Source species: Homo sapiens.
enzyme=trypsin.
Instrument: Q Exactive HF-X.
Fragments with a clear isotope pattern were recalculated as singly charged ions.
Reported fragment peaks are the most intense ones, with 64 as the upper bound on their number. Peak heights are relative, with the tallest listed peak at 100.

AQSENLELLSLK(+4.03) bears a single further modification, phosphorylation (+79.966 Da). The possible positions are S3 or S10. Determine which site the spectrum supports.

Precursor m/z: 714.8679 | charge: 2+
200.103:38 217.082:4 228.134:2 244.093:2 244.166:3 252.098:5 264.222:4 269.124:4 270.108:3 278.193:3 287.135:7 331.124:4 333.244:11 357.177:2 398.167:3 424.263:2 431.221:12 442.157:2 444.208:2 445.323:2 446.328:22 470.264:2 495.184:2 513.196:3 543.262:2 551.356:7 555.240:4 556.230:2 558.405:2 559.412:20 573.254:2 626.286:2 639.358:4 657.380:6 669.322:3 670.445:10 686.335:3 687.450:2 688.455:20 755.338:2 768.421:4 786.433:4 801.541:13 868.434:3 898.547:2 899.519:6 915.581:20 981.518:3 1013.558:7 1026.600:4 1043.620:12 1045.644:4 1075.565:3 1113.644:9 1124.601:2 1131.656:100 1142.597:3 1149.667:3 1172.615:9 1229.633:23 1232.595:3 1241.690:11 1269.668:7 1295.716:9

The location is S10: AQSENLELLS(+79.97)LK(+4.03). A modification at S10 accounts for b3 at 287.135, y3 at 431.221 and y8 at 1013.558, whereas one at S3 does not.

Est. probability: 0.99
Fragment matches: 200.10 is b2, 217.08 is internal SE, 228.13 is internal NL, 244.09 is internal EN, 264.22 is y2, 269.12 is b3-18, 270.11 is b3-17, 287.14 is b3, 331.12 is internal SEN, 333.24 is y3-98, 357.18 is internal ENL, 398.17 is b4-18, 431.22 is y3, 444.21 is internal SENL, 446.33 is y4-98, 470.26 is internal NLEL, 513.20 is b5-17, 559.41 is y5-98, 688.46 is y6-98, 768.42 is y6-18, 786.43 is y6, 801.54 is y7-98, 899.52 is y7, 915.58 is y8-98, 1013.56 is y8, 1124.60 is y9-18, 1131.66 is y10-98, 1142.60 is y9, 1229.63 is y10